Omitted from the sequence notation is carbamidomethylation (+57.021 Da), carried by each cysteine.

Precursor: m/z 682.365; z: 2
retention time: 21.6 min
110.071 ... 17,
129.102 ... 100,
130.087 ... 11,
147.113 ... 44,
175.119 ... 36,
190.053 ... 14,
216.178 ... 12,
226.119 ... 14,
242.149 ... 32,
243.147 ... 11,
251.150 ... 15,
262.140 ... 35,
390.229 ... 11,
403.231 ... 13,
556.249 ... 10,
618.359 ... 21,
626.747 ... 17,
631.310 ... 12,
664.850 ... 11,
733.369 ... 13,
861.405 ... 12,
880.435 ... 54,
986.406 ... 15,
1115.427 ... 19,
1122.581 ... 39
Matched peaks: 147.113 [y1 +K], 262.140 [y2 +D], 390.229 [y3 +K], 733.369 [y6 +DDL], 880.435 [y7 +F], 1122.581 [y9 +NK], 242.149 [b2 +LQ], 861.405 [b7], 129.102 [y1-H2O], 130.087 [y1-NH3]
Plausible peptides:
1. LQNKFDDLKDK, probability 0.99
Modifications: none | Calculated mass: 1362.7143 Da | Share of listed intensity explained: 59% | Cleavages seen: 7 of 10 | Observed mass: 1362.715 Da | Residues whose order the peaks leave open: L1-Q2, N3-K4

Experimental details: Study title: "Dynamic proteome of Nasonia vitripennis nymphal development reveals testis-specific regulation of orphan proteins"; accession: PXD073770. Source species: Nasonia vitripennis. Digested with trypsin. The instrument used was Q Exactive HF.